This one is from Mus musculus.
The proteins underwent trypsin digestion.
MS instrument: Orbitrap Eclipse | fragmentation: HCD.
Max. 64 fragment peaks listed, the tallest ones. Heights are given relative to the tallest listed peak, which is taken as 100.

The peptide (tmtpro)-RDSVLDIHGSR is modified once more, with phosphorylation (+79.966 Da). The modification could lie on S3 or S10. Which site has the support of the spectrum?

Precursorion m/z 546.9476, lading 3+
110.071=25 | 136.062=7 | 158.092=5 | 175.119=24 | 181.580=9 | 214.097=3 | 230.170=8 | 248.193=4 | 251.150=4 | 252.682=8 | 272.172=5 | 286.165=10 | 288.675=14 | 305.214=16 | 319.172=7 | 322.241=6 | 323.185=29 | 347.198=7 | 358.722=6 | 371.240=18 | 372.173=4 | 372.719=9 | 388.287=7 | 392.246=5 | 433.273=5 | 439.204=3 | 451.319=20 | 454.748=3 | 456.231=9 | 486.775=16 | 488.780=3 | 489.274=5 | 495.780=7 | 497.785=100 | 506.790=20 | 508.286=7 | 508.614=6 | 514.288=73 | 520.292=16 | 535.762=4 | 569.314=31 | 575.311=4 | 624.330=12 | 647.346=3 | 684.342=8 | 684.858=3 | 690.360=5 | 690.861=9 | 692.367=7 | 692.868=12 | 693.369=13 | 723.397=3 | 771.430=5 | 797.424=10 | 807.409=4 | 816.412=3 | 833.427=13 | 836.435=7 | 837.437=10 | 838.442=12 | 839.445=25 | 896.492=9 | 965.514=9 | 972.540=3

Site: S3. Peptide: (tmtpro)-RDS(ph)VLDIHGSR. The fragment evidence, y5 at 569.314, y7 at 797.424 and y8 at 896.492, agrees with S3 but not with S10.

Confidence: 0.99
Labelled peaks: 514.288 [precursor-H3PO4³⁺]; 569.314 [y5]; 323.185 [b3-H3PO4²⁺]; 110.071 [Imm-H]; 175.119 [y1]; 486.775 [b6-H3PO4²⁺]; 305.214 [whole tag]; 288.675 [b2²⁺]; 797.424 [y7]; 965.514 [y9-H3PO4]; 896.492 [y8]; 456.231 [y4]; 372.719 [b4-H3PO4²⁺]; 684.342 [y6]; 319.172 [y3]; 158.092 [y1-NH3]; 535.762 [b6²⁺]; 372.173 [b3²⁺]; 972.540 [b6-H3PO4]; 439.204 [y4-NH3]